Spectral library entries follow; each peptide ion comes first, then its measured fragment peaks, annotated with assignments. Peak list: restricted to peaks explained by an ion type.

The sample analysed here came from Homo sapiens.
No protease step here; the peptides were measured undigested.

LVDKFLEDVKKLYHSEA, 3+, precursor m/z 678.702
185.165/999 a2
201.087/150 y2-18
213.160/259 b2
306.127/78 y3
328.186/93 b3
358.159/130 int(LED)
391.198/159 int(DKF)
414.211/97 int(LYH)
425.179/122 y4-18
443.189/237 y4
490.266/75 int(VDKF)
505.231/74 int(FLED)
537.801/96 y9(2+)
542.310/120 int(KLYH)
585.337/75 b5-18
603.353/149 b5
719.330/123 y6
789.914/90 y13(2+)
829.420/82 y7-18
845.462/71 b7
847.429/286 y7
899.513/73 b15-18(2+)
911.479/75 y15(2+)
960.511/83 b8
975.525/126 y8
1074.597/79 y9
1318.669/70 y11
Confidence: very high

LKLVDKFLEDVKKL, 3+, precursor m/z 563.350
120.081/455 immonium F
132.102/151 y1
225.160/101 b2-17
242.185/543 b2
243.171/175 y2-17
260.196/999 y2
328.188/126 int(LVD)
337.261/170 b3-18
355.268/227 b3
358.163/206 int(LED)
388.290/351 y3
456.284/165 int(KLVD)
487.358/255 y4
505.232/111 int(FLED)
560.349/108 y9(2+)
602.390/189 y5
617.856/123 y10(2+)
618.360/147 y10(2+) M+1
658.888/119 y11-17(2+)
667.391/221 y11(2+)
697.454/104 b6
713.427/188 y6-18
723.942/163 y12(2+)
724.441/187 y12(2+) M+1
731.431/275 y6
844.513/301 b7
991.579/293 y8
1234.715/122 y10
Confidence: very high

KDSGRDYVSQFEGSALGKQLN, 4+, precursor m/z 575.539
166.085/201 b3(2+)
198.087/237 int(GSA-18)
216.097/330 int(GSA)
226.119/114 b2-18
229.117/126 y2-17
242.149/213 int(ALG)
314.181/309 int(GKQ)
334.141/169 int(FEG)
356.192/206 y3-18
427.266/580 int(LGKQ)
452.217/125 b8-18(2+)
461.226/257 b8(2+)
495.738/123 b9-18(2+)
496.235/131 b9-18(2+) M+1
502.299/173 y4
504.741/286 b9(2+)
542.297/176 y5-17
559.318/999 y5
559.765/272 b10-18(2+)
560.260/349 b10-17(2+)
568.772/712 b10(2+)
659.306/108 b6
672.404/374 y6
726.830/151 b13-17(2+)
735.337/211 b13(2+)
805.352/106 b7-17
887.497/106 y9
921.443/289 b8
1136.533/280 b10
Confidence: very high